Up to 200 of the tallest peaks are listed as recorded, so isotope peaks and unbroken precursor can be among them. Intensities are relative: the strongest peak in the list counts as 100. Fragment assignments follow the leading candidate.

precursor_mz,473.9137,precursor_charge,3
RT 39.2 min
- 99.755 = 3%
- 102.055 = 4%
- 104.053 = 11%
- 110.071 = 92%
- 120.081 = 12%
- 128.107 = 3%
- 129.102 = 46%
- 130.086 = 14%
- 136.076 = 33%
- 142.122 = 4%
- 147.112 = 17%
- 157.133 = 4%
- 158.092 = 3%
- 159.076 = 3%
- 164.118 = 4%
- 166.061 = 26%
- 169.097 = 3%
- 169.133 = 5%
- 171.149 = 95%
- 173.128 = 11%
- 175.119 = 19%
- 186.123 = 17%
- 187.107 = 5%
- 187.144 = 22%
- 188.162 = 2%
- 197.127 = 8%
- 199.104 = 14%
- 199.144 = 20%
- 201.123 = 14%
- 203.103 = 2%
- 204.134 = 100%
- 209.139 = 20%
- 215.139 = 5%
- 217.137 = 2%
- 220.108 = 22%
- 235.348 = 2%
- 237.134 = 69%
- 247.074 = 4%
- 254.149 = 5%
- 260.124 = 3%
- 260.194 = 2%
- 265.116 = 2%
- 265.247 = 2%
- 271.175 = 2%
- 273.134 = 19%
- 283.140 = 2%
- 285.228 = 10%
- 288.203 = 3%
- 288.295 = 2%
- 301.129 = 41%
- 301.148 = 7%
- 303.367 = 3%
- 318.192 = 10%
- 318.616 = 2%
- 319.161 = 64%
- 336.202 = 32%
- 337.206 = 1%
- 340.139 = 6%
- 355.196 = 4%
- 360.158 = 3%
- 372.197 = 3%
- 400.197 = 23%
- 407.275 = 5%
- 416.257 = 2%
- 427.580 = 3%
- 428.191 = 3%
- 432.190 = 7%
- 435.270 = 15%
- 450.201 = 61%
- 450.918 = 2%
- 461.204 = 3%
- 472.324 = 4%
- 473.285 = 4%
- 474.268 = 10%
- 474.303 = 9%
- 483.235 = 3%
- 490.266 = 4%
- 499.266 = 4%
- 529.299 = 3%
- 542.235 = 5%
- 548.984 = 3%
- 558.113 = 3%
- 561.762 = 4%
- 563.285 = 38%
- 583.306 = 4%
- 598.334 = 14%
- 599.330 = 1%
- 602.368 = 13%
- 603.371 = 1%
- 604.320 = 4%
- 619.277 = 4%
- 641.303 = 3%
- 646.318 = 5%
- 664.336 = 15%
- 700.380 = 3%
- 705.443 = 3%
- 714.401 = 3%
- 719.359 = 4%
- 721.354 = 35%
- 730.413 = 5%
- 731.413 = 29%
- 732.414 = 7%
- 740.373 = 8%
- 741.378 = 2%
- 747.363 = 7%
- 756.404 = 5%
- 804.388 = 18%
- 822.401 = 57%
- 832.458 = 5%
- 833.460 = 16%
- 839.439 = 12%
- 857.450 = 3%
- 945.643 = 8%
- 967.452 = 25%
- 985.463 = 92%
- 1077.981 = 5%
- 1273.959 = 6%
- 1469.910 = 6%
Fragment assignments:
ion	m/z
y1 +K	147.112
y2 +G	204.134
y3 +D	319.161
y4 +M	450.201
y5 +L	563.285
y6 +T	664.336
y7 +G	721.354
y8 +T	822.401
y9 +Y	985.463
y10(2+) +H	561.762
b2 +VV	199.144
b4 +VH	435.270
b5 +Y	598.334
b7 +TG	756.404
b8 +T	857.450
y1-H2O	129.102
y1-NH3	130.086
y2-H2O	186.123
y2-NH3	187.107
y3-H2O	301.148
y4-H2O	432.190
y6-H2O	646.318
y8-H2O	804.388
y9-H2O	967.452
b8-H2O	839.439
a2	171.149
a4	407.275
int(TG)	159.076
int(TL-CO)	187.144
int(TL-H2O)	197.127
int(VH-CO)	209.139
int(TL)	215.139
int(VH)	237.134
int(MD)	247.074
int(TGT)	260.124
int(YT)	265.116
int(HY-CO)	273.134
int(HY)	301.129
int(VVH)	336.202
int(LMD)	360.158
int(VHY)	400.197
int(TLMD)	461.204
int(VVHY)	499.266
immonium M	104.053
immonium H	110.071
immonium Y	136.076
int(VVH) isotope	337.206
Ranked matches:
1. VVVHYTGTLMDGK (very high, 99%)
Matched intensity: 74% | Cleavages seen: 11 of 12 | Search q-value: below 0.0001 | From protein: peptidylprolyl isomerase (Q8MTB4) | Protein positions: 23-35 | Protein's organism: Schistosoma mansoni | Precursor neutral mass: 1418.719 Da | Order taken from the database: none

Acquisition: The origin of the sample is Schistosoma mansoni. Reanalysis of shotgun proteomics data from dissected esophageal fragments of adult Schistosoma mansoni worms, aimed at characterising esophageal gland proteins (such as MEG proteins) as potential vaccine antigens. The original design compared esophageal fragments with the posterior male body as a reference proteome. Experimental condition: material: esophageal fragment of adult worm; time: adult, 45 days after mouse infection. Protein cleavage by trypsin. For these measurements the instrument was Q Exactive HF.